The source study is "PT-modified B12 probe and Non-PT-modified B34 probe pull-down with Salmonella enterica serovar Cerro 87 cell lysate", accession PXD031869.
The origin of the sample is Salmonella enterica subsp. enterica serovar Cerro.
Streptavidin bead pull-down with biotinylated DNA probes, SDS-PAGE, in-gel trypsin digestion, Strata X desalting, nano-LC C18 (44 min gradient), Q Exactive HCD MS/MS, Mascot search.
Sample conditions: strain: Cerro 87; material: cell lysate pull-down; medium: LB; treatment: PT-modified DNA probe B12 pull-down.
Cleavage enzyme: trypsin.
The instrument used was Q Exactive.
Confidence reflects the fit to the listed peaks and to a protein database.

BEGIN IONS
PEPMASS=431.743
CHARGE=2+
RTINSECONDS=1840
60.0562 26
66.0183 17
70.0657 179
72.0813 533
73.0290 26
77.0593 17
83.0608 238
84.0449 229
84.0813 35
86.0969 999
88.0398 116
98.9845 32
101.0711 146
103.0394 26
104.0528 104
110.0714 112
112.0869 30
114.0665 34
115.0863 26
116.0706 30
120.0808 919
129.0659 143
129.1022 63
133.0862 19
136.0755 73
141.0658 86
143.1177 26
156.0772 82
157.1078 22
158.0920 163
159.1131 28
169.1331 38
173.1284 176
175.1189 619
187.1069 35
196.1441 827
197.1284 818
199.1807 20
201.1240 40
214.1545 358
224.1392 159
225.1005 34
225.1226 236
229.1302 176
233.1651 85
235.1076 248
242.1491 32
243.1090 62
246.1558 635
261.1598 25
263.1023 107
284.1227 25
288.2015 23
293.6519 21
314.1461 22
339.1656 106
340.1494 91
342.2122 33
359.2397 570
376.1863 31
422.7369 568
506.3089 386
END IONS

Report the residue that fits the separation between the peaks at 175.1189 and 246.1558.
Taking the difference yields 71.0369, in agreement with alanine (A), residue mass 71.0371.

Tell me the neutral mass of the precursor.
The m/z less the proton mass (1.00728), all multiplied by 2, is 861.471 Da.

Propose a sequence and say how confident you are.
QLDFLAR
Conf.: 98%

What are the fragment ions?
84.0449 Q-17 immonium, 86.0969 L/I immonium, 88.0398 D immonium, 101.0711 a1, 112.0869 R-17 immonium, 120.0808 F immonium, 157.1078 y1-18, 158.0920 y1-17, 175.1189 y1, 214.1545 a2, 224.1392 b2-18, 225.1226 b2-17, 229.1302 y2-17, 233.1651 int(FL-28), 235.1076 int(DF-28), 242.1491 b2, 246.1558 y2, 261.1598 int(FL), 263.1023 int(DF), 339.1656 b3-18, 340.1494 b3-17, 342.2122 y3-17, 359.2397 y3, 376.1863 int(LDF), 422.7369 precursor-18^2+, 506.3089 y4

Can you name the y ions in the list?
y1, y2, y3 and y4.

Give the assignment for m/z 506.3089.
The peak at m/z 506.3089 is assigned to y4, which represents the last 4 residues (FLAR), charge 1+.

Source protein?
ATP-dependent endonuclease (A6E75_13420, A0A2T9QAS6), residues 185 to 191 (not unique: other genes encoding it, 1).

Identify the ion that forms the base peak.
m/z 86.0969 is L/I immonium: the immonium ion of leucine or isoleucine.